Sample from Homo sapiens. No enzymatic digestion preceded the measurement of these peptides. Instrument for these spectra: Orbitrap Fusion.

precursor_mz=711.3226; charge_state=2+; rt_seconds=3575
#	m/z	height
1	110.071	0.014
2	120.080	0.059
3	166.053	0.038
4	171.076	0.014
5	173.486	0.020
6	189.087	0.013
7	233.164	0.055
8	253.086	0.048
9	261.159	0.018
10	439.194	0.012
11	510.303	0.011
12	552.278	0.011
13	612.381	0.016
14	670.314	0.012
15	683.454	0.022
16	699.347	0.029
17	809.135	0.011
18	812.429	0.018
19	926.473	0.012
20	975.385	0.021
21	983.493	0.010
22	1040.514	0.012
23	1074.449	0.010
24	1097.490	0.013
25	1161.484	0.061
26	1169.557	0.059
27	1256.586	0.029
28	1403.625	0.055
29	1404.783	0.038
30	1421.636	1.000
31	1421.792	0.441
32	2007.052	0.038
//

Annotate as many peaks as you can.
110.071 -> immonium H; 120.080 -> immonium F; 166.053 -> y1+; 189.087 -> y2-CH4SO+; 233.164 -> a2+; 253.086 -> y2+; 261.159 -> b2+; 439.194 -> int. SVDH; 699.347 -> b6+; 812.429 -> b7+; 926.473 -> b9+; 975.385 -> y10+; 983.493 -> b10+; 1040.514 -> b11+; 1074.449 -> y11+; 1097.490 -> y12-CH4SO+; 1161.484 -> y12+; 1169.557 -> b12+; 1256.586 -> b13+; 1421.636 -> precursor+

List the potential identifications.
FLSVDHLGGGGESM(ox), probability 0.99

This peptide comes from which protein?
Trinucleotide repeat-containing gene 6A protein (TNRC6A, Q8NDV7), residues 1949 to 1962.

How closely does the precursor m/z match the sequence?
Error +1.0 ppm vs. calculated m/z 711.3219.

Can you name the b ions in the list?
b2, b6, b7, b9, b10, b11, b12 and b13.

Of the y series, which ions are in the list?
y1, y2, y10, y11 and y12.